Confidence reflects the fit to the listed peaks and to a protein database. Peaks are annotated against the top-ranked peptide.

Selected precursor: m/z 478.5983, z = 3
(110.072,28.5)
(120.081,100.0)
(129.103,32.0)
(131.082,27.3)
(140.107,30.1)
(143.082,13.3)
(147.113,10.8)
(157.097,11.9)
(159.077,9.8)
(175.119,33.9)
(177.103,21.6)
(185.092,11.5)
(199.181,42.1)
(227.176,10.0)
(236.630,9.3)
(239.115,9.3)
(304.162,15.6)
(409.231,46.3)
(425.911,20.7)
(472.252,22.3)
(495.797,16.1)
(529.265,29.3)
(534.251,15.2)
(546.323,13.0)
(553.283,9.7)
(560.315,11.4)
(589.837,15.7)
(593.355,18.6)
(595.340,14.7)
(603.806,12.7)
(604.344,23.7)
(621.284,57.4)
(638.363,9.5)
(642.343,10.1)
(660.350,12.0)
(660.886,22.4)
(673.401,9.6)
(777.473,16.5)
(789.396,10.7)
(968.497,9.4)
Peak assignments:
175.119  y1
409.231  y3
593.355  y4
777.473  y5
495.797  y8(2+)
546.323  y9(2+)
589.837  y10(2+)
638.363  y11(2+)
425.911  y11(3+)
159.077  b2
131.082  a2
110.072  H immonium
Leading candidate: SAPSTGGVK(+56.03)K(+56.03)PHR
Estimated confidence: 0.90
Modified residues: propionylation on K9 and propionylation on K10
Molecular formula: C62H104N20O19
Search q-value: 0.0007
Precursor neutral mass: 1432.773 Da

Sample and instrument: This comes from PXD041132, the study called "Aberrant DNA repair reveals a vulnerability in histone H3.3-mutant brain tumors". The sample was sourced from Homo sapiens. Recorded for this sample: strain: U2OS; material: cells (histone gel bands from total extract). The sample was digested using trypsin. Instrument = Q Exactive HF; fragmentation = HCD.